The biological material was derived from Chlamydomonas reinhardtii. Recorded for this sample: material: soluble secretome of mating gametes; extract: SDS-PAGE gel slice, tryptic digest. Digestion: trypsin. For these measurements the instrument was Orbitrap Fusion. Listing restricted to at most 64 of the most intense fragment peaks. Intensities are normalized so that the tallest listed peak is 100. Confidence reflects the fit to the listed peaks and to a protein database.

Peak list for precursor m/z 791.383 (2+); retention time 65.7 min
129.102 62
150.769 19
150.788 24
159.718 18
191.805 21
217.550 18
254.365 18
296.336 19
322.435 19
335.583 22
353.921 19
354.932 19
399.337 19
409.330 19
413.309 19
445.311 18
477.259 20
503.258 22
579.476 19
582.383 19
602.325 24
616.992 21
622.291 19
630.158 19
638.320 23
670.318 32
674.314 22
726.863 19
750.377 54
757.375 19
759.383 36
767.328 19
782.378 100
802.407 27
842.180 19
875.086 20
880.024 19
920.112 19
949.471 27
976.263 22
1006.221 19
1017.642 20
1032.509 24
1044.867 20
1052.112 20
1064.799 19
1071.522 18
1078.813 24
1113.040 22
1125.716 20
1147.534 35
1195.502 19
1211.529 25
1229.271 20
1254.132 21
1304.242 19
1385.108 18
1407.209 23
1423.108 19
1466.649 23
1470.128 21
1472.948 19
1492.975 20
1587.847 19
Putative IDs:
  ELKDM(ox)FAEVGGVDR | firm, 99%
Formula: C67H108N18O24S
Bonds covered: 7 of 13
Fragment assignments: 503.258 = y5+, 602.325 = y6+, 638.320 = y12-CH4SO++, 670.318 = y12++, 726.863 = y13++, 759.383 = precursor-CH4SO++, 782.378 = precursor-H2O++, 802.407 = y8+, 949.471 = y9+, 1032.509 = y10-CH4SO+, 1147.534 = y11-CH4SO+, 1211.529 = y11+